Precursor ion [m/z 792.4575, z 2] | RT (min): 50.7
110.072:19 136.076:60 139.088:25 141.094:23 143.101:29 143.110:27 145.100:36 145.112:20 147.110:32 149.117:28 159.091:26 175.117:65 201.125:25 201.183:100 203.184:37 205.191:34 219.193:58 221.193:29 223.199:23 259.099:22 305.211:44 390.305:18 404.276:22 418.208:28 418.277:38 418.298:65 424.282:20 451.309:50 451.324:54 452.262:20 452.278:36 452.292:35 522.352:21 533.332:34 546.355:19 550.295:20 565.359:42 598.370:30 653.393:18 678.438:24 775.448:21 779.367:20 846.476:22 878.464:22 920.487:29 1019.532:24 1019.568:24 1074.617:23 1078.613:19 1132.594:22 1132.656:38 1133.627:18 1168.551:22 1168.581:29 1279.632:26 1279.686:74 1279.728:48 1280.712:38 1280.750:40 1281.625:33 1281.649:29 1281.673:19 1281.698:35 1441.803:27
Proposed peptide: [iTRAQ8plex]-FLVQEIIFDR
Estimated confidence: good, 90%
Other possibilities: none close
PTMs: an iTRAQ 8-plex tag on the N-terminus | Elemental formula: C68[13C]7H118N17[15N]O19 | Calculated mass: 1582.9026 Da | Precursor mass error: -1.3 ppm | Intensity explained: 16% | Cleavages seen: 5 of 9 | Protein match: Condensin-2 complex subunit D3 (ADAL, A0ABI7X9Z0) | Residues: 667-676 | Protein's organism: Felis catus | Measured neutral mass: 1582.900 Da
Annotated peaks: 175.117: y1 | 305.211: intact tag | 565.359: b2 | 1132.656: y9 | 452.278: b1 | 920.487: y7 | 1019.568: y8 | 775.448: b4-NH3 | 424.282: a1 | 550.295: y4

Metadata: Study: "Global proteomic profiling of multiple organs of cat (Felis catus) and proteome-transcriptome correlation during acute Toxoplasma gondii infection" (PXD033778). The sample analysed here came from Felis catus. The sample: time: 7 days post-infection. Proteins were subjected to digestion with trypsin. Which instrument? TripleTOF 5600.